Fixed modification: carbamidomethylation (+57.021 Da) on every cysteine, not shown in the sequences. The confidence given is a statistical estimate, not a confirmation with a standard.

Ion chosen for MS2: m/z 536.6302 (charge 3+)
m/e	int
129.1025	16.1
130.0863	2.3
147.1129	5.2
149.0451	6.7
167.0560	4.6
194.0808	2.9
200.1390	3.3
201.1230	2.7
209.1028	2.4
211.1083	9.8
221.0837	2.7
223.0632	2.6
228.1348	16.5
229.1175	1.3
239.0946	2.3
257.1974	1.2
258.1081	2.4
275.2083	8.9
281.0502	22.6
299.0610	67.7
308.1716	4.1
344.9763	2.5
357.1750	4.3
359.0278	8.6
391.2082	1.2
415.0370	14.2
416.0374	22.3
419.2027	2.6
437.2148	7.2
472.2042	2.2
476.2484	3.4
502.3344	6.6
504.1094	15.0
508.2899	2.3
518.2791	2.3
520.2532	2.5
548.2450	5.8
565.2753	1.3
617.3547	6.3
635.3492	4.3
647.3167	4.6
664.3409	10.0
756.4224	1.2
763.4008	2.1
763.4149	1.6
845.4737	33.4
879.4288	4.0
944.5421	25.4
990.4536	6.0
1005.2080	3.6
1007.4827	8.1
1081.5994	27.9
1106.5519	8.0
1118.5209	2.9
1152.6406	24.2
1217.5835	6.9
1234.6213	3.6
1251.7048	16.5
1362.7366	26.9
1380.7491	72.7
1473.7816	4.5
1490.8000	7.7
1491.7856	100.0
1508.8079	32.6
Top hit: VQEVAHVVEDQVKK, probability 0.99
Formula: C70H118N20O23
Explained intensity: 67%
Bonds covered: 10 of 13
Taxon: Trichoplusia ni
Neutral mass: 1606.869 Da
Peak annotations:
- y13-17, 1491.7856
- y12, 1380.7491
- y7, 845.4737
- y13, 1508.8079
- y9, 1081.5994
- y12-18, 1362.7366
- y8, 944.5421
- y10, 1152.6406
- b2, 228.1348
- y11, 1251.7048
- y1-18, 129.1025
- b6, 664.3409
- b2-17, 211.1083
- y2, 275.2083
- b10, 1106.5519
- y13-18, 1490.8000
- internal EVAH, 437.2148
- b11-17, 1217.5835
- y4, 502.3344
- y1, 147.1129
- b6-17, 647.3167
- b3, 357.1750
- internal VAH, 308.1716
- a2, 200.1390
- internal EV-28, 201.1230
- internal AH, 209.1028
- internal QE, 258.1081
- y1-17, 130.0863
- internal VEDQ, 472.2042
- b7, 763.4149
- internal EV, 229.1175
- y2-18, 257.1974

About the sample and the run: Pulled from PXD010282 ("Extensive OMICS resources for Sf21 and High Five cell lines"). The study's record names Spodoptera frugiperda and Trichoplusia ni. Sample details: strain: High Five; material: cells; extract: tryptic peptides, high pH reversed-phase prefractionated; method: MaxQuant Andromeda peak list, HCD FTMS. For digestion, trypsin was used. Charge deconvolution was applied to those fragments whose charge was readable.